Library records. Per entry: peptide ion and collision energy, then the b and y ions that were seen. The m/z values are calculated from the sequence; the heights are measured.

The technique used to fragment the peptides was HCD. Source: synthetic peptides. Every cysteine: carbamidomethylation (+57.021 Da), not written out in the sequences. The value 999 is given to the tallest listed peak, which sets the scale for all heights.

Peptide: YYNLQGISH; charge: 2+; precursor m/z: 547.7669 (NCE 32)
156.077 : 999 = y1, 243.109 : 867 = y2, 327.134 : 358 = b2, 356.193 : 207 = y3
413.214 : 829 = y4, 441.177 : 283 = b3, 541.273 : 226 = y5, 554.261 : 57 = b4
654.357 : 358 = y6, 768.400 : 792 = y7, 931.463 : 207 = y8

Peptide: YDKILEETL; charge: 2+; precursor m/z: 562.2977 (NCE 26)
132.102 : 629 = y1, 233.150 : 999 = y2, 279.098 : 170 = b2, 362.192 : 70 = y3
381.705 : 30 = b6++, 407.193 : 150 = b3, 446.227 : 100 = b7++, 491.235 : 110 = y4
496.750 : 180 = b8++, 520.277 : 260 = b4, 604.319 : 70 = y5, 633.361 : 340 = b5
762.403 : 350 = b6, 845.498 : 230 = y7, 891.446 : 679 = b7, 960.525 : 150 = y8
992.494 : 390 = b8

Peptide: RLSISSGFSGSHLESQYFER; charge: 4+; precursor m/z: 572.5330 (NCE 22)
175.119 : 20 = y1, 226.119 : 10 = y3++, 279.174 : 50 = b5++, 304.162 : 20 = y2
307.650 : 50 = y4++, 351.201 : 30 = b7++, 357.224 : 60 = b3, 371.680 : 10 = y5++
415.196 : 20 = y6++, 424.735 : 50 = b8++, 451.230 : 150 = y3, 468.251 : 80 = b9++
470.309 : 270 = b4, 480.557 : 50 = y12+++, 486.916 : 10 = b14+++, 529.579 : 110 = y13+++
548.586 : 20 = y14+++, 557.341 : 210 = b5, 577.597 : 70 = y15+++, 604.788 : 20 = y9++
606.608 : 50 = y16+++, 608.807 : 10 = b12++, 614.293 : 200 = y4, 644.373 : 140 = b6
648.304 : 30 = y10++, 665.349 : 50 = b13++, 676.815 : 360 = y11++, 701.394 : 480 = b7
720.331 : 999 = y12++, 729.870 : 70 = b14++, 742.352 : 30 = y5, 773.386 : 60 = b15++
793.865 : 300 = y13++, 822.376 : 280 = y14++, 829.384 : 60 = y6, 837.416 : 90 = b16++
848.462 : 90 = b8, 865.892 : 160 = y15++, 909.408 : 40 = y16++, 918.947 : 20 = b17++
958.427 : 30 = y7, 1071.510 : 20 = y8

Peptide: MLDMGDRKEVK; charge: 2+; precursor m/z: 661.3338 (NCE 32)
147.113 : 400 = y1, 245.132 : 300 = b2, 246.181 : 450 = y2, 360.159 : 500 = b3
481.758 : 450 = y8++, 538.747 : 200 = b9++, 539.271 : 350 = y9++, 588.281 : 200 = b10++
595.814 : 300 = y10++, 659.420 : 250 = y5, 663.248 : 100 = b6, 819.349 : 50 = b7
831.468 : 300 = y7, 947.444 : 200 = b8, 962.509 : 300 = y8, 1076.486 : 549 = b9
1077.536 : 999 = y9, 1175.555 : 200 = b10, 1190.620 : 150 = y10

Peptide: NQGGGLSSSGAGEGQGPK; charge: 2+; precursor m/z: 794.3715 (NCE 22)
243.109 : 739 = b2, 244.166 : 80 = y2, 300.130 : 160 = b3, 301.187 : 210 = y3
357.152 : 130 = b4, 414.173 : 100 = b5, 429.246 : 30 = y4, 486.267 : 210 = y5
527.257 : 410 = b6, 614.289 : 210 = b7, 615.310 : 100 = y6, 616.299 : 30 = y14++
644.810 : 20 = y15++, 672.331 : 390 = y7, 673.321 : 539 = y16++, 701.321 : 90 = b8
737.350 : 320 = y17++, 743.368 : 130 = y8, 788.353 : 110 = b9, 800.390 : 450 = y9
845.375 : 40 = b10, 887.422 : 460 = y10, 916.412 : 130 = b11, 973.433 : 20 = b12
974.454 : 599 = y11, 1061.486 : 999 = y12, 1102.476 : 100 = b13, 1159.497 : 20 = b14
1174.570 : 130 = y13, 1231.591 : 160 = y14, 1287.556 : 90 = b15, 1288.613 : 230 = y15
1345.634 : 799 = y16

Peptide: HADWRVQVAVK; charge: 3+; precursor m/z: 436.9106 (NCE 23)
147.113 : 130 = y1, 209.103 : 60 = b2, 246.181 : 10 = y2, 324.130 : 420 = b3
447.222 : 40 = b7++, 493.301 : 999 = y8++, 496.757 : 60 = b8++, 532.275 : 340 = b9++
550.814 : 100 = y9++, 581.809 : 250 = b10++, 586.333 : 150 = y10++, 1063.543 : 10 = b9

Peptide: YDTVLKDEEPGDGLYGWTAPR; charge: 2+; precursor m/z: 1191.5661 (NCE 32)
175.119 : 40 = y1, 272.172 : 160 = y2, 279.098 : 130 = b2, 343.209 : 80 = y3
380.145 : 290 = b3, 444.257 : 70 = y4, 479.214 : 130 = b4, 592.298 : 70 = b5
630.336 : 30 = y5, 687.357 : 110 = y6, 835.420 : 110 = b7, 850.421 : 70 = y7
895.921 : 60 = y16++, 952.463 : 30 = y17++, 964.462 : 90 = b8, 1020.526 : 310 = y9
1093.505 : 120 = b9, 1192.575 : 999 = y11, 1289.627 : 440 = y12, 1362.606 : 30 = b12
1418.670 : 90 = y13, 1547.713 : 60 = y14, 1662.740 : 130 = y15, 1790.834 : 50 = y16
1903.918 : 30 = y17

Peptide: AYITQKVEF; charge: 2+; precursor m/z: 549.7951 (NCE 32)
166.086 : 819 = y1, 235.108 : 999 = b2, 295.129 : 50 = y2, 348.192 : 80 = b3
449.239 : 40 = b4, 467.256 : 50 = b8++, 522.292 : 270 = y4, 577.298 : 70 = b5
650.351 : 150 = y5, 705.393 : 50 = b6, 751.398 : 739 = y6, 804.461 : 170 = b7
864.483 : 330 = y7, 933.504 : 100 = b8

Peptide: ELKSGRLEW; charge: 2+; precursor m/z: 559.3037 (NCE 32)
205.097 : 100 = y1, 243.134 : 40 = b2, 336.195 : 30 = b6++, 392.737 : 10 = b7++
438.240 : 330 = y7++, 457.259 : 130 = b8++, 458.261 : 20 = b4, 494.782 : 100 = y8++
603.325 : 10 = y4, 660.346 : 220 = y5, 671.383 : 50 = b6, 747.378 : 999 = y6
784.468 : 20 = b7, 875.473 : 390 = y7, 913.510 : 60 = b8, 988.557 : 10 = y8

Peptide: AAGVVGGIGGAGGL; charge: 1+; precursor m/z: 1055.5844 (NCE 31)
200.103 : 160 = b3, 246.145 : 160 = y3, 299.171 : 999 = b4, 317.182 : 100 = y4
374.203 : 240 = y5, 398.240 : 290 = b5, 431.225 : 679 = y6, 455.261 : 120 = b6
512.283 : 729 = b7, 544.309 : 220 = y7, 601.330 : 360 = y8, 625.367 : 310 = b8
658.352 : 799 = y9, 682.388 : 130 = b9, 739.410 : 370 = b10, 757.420 : 260 = y10
810.447 : 170 = b11

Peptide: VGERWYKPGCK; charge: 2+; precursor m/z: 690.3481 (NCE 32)
147.113 : 70 = y1, 157.097 : 20 = b2, 307.143 : 210 = y2, 364.165 : 100 = y3
442.241 : 120 = b4, 461.218 : 949 = y4, 508.769 : 60 = b8++, 537.280 : 20 = b9++
547.782 : 60 = y8++, 589.313 : 110 = y5, 617.295 : 100 = b10++, 628.320 : 70 = b5
640.814 : 90 = y10++, 752.376 : 30 = y6, 791.383 : 190 = b6, 919.478 : 999 = b7
938.455 : 50 = y7, 1073.553 : 100 = b9

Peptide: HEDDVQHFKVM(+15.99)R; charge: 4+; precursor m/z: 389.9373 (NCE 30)
175.119 : 80 = y1, 267.109 : 240 = b2, 275.163 : 30 = y4++, 278.487 : 70 = y6+++
322.154 : 80 = y2, 348.697 : 70 = y5++, 382.136 : 220 = b3, 417.226 : 270 = y6++
421.223 : 130 = y3, 431.178 : 40 = b7++, 497.163 : 999 = b4, 549.318 : 120 = y4
596.231 : 210 = b5, 696.386 : 130 = y5, 724.290 : 60 = b6